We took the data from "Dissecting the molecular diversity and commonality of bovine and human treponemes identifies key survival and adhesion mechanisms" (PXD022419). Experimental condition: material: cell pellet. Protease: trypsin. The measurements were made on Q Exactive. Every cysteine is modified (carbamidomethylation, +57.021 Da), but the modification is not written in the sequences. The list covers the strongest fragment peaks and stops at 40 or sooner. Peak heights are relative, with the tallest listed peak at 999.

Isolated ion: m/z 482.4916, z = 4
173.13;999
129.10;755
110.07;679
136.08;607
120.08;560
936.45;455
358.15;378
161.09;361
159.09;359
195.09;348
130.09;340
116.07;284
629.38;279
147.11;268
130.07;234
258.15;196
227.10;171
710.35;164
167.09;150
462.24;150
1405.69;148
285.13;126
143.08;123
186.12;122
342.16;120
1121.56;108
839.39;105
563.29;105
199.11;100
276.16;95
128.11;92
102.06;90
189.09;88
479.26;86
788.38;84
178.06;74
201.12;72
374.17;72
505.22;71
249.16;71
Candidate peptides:
1. TSIYGHFGKPEFTWEK: 99%
Formula: C92H127N21O25; Monoisotopic mass: 1925.9312 Da; Intensity explained: 89%; Bond coverage: 9 of 15; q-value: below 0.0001; Order not fixed by the main ion series: T1-S2, I3-G5, H6-F7, G8-K9, F12-T13
Identified fragments: int(SI-CO) at 173.13, y1-H2O at 129.10, immonium H at 110.07, immonium Y at 136.08, immonium F at 120.08, y7 at 936.45, int(YGH) at 358.15, a2 at 161.09, immonium W at 159.09, int(GH) at 195.09, y1-NH3 at 130.09, y1 at 147.11, y2-NH3^2 at 130.07, y2-H2O at 258.15, int(PE) at 227.10, y5 at 710.35, int(GH-CO) at 167.09, y3 at 462.24, y11 at 1405.69, int(HF) at 285.13, int(GK) at 186.12, int(GHF) at 342.16, y9 at 1121.56, y6 at 839.39, int(PE-CO) at 199.11, y2 at 276.16, immonium E at 102.06, b2 at 189.09, b7-H2O at 788.38, int(SI) at 201.12, int(PEF) at 374.17, int(YGHF) at 505.22